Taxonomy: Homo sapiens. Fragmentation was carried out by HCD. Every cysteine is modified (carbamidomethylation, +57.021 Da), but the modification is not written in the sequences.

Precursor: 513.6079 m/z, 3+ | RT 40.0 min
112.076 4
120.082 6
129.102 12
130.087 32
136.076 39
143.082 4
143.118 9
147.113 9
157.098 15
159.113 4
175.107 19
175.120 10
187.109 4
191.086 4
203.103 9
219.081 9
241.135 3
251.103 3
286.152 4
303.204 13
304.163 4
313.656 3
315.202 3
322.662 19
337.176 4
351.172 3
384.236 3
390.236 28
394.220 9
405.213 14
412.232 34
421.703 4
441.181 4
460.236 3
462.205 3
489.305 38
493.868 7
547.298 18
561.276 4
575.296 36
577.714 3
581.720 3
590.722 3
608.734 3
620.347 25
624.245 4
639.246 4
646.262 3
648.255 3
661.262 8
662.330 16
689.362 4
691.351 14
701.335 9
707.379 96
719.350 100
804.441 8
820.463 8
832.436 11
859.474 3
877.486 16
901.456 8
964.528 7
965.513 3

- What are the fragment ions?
  y1-H2O (129.102), y1-NH3 (130.087), imm(Y) (136.076), y1 (147.113), int. GV (157.098), y4-NH3++ (187.109), int. SM-CO (191.086), int. SM (219.081), int. SY (251.103), y3 (303.204), b6-H2O++ (322.662), b7-H2O++ (351.172), a4 (384.236), y4 (390.236), b4-H2O (394.220), b4 (412.232), b9++ (460.236), y5 (489.305), a5 (547.298), b5 (575.296), y6 (620.347), b6 (662.330), y7-H2O (689.362), a7 (691.351), b7-H2O (701.335), y7 (707.379), b7 (719.350), a8 (804.441), y8 (820.463), b8 (832.436), y9-H2O (859.474), y9 (877.486), b9-H2O (901.456)

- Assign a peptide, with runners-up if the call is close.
  * RAPSYSGLSMVSGVK 0.99

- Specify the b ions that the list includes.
  b4, b5, b6, b7, b8 and b9.

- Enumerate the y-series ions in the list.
  y1, y3, y4, y5, y6, y7, y8 and y9.

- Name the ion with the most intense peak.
  The ion observed at m/z 719.350 is b7. It represents the first 7 residues (RAPSYSG), charge 1+.

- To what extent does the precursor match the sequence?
  Expected m/z 513.6047; deviation +6.2 ppm.